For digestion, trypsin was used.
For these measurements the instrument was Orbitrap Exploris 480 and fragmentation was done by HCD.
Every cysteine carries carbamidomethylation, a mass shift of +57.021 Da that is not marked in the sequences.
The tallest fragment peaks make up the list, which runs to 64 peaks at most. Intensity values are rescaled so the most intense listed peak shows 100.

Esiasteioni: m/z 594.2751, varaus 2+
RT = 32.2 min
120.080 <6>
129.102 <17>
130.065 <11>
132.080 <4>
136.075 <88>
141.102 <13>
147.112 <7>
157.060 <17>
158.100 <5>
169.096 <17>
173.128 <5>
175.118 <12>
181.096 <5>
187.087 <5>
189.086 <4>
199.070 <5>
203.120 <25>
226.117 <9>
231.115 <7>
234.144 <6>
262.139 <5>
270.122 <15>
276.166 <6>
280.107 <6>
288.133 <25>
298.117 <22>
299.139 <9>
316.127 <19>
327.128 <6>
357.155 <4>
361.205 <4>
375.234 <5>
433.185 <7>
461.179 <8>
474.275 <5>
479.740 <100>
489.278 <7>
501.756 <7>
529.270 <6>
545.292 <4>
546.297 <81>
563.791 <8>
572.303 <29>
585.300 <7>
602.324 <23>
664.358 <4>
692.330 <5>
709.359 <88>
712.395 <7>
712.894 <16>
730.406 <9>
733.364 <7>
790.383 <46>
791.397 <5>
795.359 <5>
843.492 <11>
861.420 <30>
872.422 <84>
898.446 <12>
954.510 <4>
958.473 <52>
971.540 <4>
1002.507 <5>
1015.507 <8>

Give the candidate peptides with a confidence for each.
* EWYYGNVTR (prob. 99%)

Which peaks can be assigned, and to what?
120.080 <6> n/a
129.102 <17> n/a
130.065 <11> n/a
132.080 <4> n/a
136.075 <88> Imm-Y
141.102 <13> n/a
147.112 <7> n/a
157.060 <17> n/a
158.100 <5> n/a
169.096 <17> n/a
173.128 <5> n/a
175.118 <12> y1
181.096 <5> n/a
187.087 <5> n/a
189.086 <4> n/a
199.070 <5> n/a
203.120 <25> n/a
226.117 <9> n/a
231.115 <7> n/a
234.144 <6> n/a
262.139 <5> n/a
270.122 <15> n/a
276.166 <6> y2
280.107 <6> n/a
288.133 <25> a2
298.117 <22> b2-H2O
299.139 <9> n/a
316.127 <19> b2
327.128 <6> n/a
357.155 <4> n/a
361.205 <4> n/a
375.234 <5> y3
433.185 <7> n/a
461.179 <8> b3-H2O
474.275 <5> n/a
479.740 <100> n/a
489.278 <7> y4
501.756 <7> n/a
529.270 <6> y5-NH3
545.292 <4> n/a
546.297 <81> y5
563.791 <8> n/a
572.303 <29> n/a
585.300 <7> n/a
602.324 <23> n/a
664.358 <4> n/a
692.330 <5> y6-NH3
709.359 <88> y6
712.395 <7> n/a
712.894 <16> n/a
730.406 <9> n/a
733.364 <7> n/a
790.383 <46> n/a
791.397 <5> n/a
795.359 <5> n/a
843.492 <11> n/a
861.420 <30> n/a
872.422 <84> y7
898.446 <12> n/a
954.510 <4> n/a
958.473 <52> n/a
971.540 <4> n/a
1002.507 <5> n/a
1015.507 <8> n/a
Likely interfering peptide: MVPAGMGAGLER/2 at m/z 594.79, with b2 = 231.115, y6 = 602.324, y7 = 733.364, y8 = 790.383, y9 = 861.420, y10 = 958.473